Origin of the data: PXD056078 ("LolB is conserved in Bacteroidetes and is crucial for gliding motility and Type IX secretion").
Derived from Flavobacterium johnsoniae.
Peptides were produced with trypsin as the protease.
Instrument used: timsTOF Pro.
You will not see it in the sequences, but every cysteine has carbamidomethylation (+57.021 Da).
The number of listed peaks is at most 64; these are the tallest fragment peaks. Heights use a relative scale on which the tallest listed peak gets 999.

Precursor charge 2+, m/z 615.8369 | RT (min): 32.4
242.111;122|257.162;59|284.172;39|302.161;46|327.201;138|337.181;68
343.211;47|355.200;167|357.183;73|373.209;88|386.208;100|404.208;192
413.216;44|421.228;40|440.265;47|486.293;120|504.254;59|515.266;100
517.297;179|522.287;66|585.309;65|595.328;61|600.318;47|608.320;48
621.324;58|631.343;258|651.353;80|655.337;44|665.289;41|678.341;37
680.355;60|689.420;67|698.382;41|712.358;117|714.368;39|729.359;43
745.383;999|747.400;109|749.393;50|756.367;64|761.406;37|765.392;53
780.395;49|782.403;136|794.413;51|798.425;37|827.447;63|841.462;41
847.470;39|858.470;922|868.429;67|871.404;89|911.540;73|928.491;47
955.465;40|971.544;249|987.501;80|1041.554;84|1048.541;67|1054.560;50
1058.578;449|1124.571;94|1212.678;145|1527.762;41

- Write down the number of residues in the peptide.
  Residues: 11.

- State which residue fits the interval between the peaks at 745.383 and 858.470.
  Peak-to-peak difference 113.087; matches leucine or isoleucine (L/I), residue mass 113.084.

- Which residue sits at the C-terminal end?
  Residue: lysine (K).

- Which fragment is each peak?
  404.208 y3; 517.297 y4; 631.343 y5; 745.383 y6; 858.470 y7; 971.544 y8; 1058.578 y9; 373.209 b4; 486.293 b5; 714.368 b7; 827.447 b8; 257.162 y2-H2O; 386.208 y3-H2O; 421.228 y7-NH3²⁺; 1041.554 y9-NH3; 242.111 b3-H2O; 355.200 b4-H2O

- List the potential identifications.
  ATSLLNNLEQK (confidence 0.99)

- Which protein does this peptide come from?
  Protein BatD (BKM63_04760, A0A1J7CPL1), residues 188 to 198 (not unique: other genes encoding it, 1).